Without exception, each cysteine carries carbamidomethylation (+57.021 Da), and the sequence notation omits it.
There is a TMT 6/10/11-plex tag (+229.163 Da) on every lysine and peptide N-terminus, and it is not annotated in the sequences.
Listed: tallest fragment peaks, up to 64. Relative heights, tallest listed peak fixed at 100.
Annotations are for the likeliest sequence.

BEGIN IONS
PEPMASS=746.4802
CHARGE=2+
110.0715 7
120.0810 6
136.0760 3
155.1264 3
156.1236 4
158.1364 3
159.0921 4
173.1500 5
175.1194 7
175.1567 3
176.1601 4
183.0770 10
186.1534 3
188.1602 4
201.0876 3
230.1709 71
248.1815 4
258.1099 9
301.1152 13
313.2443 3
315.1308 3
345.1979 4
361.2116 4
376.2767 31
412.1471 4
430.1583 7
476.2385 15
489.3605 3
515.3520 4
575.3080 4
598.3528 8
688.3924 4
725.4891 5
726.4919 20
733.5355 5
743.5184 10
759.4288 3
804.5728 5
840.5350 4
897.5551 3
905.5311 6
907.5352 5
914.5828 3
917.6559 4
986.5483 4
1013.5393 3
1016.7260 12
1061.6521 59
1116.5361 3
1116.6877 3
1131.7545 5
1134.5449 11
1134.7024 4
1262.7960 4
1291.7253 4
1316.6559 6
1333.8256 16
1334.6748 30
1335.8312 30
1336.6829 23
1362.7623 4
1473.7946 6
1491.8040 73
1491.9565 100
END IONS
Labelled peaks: {"y1": 376.2767, "y2": 733.5355, "y3": 804.5728, "y4": 917.6559, "y5": 1016.7260, "y6": 1131.7545, "b1": 361.2116, "b2": 476.2385, "b3": 575.3080, "b4": 688.3924, "b5": 759.4288, "b6": 1116.6877, "precursor": 1491.9565, "intact tag": 230.1709}
Candidate peptides: {"MDVLAKK": "90%"}
Explained intensity: 36% | Cleavages seen: 6 of 6 | Taxon: Homo sapiens | Measured neutral mass: 1490.946 Da | Order not shown by the fragments: none

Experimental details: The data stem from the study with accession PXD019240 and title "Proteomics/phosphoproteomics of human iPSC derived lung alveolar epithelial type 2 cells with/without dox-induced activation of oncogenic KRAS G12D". Taxonomy: Homo sapiens. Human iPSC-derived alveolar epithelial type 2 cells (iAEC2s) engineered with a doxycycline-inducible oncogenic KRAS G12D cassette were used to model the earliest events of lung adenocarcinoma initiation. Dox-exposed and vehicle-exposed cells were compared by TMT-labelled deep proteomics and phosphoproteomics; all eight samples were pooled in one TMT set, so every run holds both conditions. Experimental condition: strain: iPSC line with NKX2-1 GFP and SFTPC tdTomato reporters; material: iPSC-derived alveolar epithelial type 2 cells; genotype: doxycycline-inducible KRAS G12D in AAVS1; extract: whole proteome; tmt mix: doxycycline vs vehicle. Cleavage enzyme: trypsin. The instrument used was Q Exactive HF-X. Peaks come from MaxQuant's processed lists, in which most multiply charged fragments are given as 1+.